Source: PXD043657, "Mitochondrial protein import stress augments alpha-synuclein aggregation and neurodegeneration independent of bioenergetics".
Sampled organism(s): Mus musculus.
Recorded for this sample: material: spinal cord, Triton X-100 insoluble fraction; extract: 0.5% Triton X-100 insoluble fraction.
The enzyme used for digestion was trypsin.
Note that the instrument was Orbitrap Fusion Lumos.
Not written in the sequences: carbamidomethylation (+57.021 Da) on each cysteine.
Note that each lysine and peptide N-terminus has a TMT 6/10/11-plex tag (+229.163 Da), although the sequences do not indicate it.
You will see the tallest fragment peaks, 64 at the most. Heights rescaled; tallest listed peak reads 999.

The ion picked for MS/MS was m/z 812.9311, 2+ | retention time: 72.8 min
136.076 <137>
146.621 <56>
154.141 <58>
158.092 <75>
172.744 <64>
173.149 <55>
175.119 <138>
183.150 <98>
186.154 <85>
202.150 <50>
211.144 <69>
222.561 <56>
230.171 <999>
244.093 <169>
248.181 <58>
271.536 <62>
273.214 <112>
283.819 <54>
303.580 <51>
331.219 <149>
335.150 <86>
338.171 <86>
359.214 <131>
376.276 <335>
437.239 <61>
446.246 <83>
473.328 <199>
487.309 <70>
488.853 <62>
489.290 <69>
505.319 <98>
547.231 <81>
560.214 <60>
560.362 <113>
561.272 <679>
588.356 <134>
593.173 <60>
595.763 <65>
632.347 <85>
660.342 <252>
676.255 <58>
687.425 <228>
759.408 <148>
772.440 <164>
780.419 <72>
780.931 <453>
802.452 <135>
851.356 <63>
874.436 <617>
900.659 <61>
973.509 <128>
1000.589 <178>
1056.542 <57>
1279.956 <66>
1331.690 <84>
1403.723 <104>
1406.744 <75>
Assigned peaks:
mz,ion
230.171,whole tag
331.219,a(1)
359.214,b(1)
376.276,y(1)
446.246,b(2)
487.309,y(2)-H2O
505.319,y(2)
561.272,b(3)
588.356,y(3)-CH4SO
632.347,a(4)
660.342,b(4)
687.425,y(4)-CH4SO
759.408,b(5)
780.931,precursor-CH4SO++
802.452,y(5)-CH4SO
874.436,b(6)
973.509,b(7)
1000.589,y(7)-CH4SO
1056.542,b(8)-CH4SO
Proposed sequence: ESDVVDVM[+15.9949]EK (prob. 99%)
PTMs: oxidation on M8
Elemental formula: C63[13C]8H119N13[15N]2O25S
Calculated monoisotopic mass: 1623.8431 Da
Precursor error: +2.8 ppm
Share of listed intensity explained: 61%
Backbone bonds with an ion: 9 of 9
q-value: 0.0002
Neutral mass: 1623.848 Da
Stretches of unproven order: none